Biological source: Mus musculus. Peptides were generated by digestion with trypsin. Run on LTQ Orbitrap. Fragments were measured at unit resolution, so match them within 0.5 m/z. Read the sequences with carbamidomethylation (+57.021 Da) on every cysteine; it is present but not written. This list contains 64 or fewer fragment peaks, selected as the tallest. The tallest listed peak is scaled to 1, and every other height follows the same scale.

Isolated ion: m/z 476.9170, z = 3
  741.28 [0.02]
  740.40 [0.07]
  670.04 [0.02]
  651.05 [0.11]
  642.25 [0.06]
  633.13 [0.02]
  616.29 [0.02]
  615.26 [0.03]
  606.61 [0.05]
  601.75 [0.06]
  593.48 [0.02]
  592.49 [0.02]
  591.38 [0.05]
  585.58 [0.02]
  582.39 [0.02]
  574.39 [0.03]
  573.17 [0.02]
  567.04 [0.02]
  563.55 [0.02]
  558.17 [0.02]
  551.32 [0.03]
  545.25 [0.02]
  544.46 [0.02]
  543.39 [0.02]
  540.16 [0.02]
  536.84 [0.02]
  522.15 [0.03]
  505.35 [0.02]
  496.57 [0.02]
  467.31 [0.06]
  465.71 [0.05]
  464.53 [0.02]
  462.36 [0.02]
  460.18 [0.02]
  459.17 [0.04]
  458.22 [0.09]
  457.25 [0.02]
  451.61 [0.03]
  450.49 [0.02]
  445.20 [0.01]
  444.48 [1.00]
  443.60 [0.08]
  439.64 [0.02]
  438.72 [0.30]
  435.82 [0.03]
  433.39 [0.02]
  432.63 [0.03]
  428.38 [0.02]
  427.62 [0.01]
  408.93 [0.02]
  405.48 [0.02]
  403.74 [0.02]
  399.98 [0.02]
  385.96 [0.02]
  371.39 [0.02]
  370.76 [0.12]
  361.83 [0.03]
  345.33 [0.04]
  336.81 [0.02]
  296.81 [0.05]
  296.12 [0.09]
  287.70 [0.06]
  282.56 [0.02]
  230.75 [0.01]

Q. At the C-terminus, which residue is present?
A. That is lysine (K).

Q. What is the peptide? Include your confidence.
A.
1. KAQGHS(+79.97)PVNGLLK: very strong, 99%

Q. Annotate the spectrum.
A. 296.12 [b6-H3PO4^2 or b8^3]; 370.76 [y7^2]; 444.48 [prec-H3PO4^3]; 522.15 [b5]; 544.46 [y5]; 551.32 [y10^2]; 591.38 [b6-H3PO4]; 592.49 [b6-H3PO4 isotope]; 615.26 [y11^2]; 651.05 [y12^2]; 740.40 [y7]; 741.28 [y7 isotope]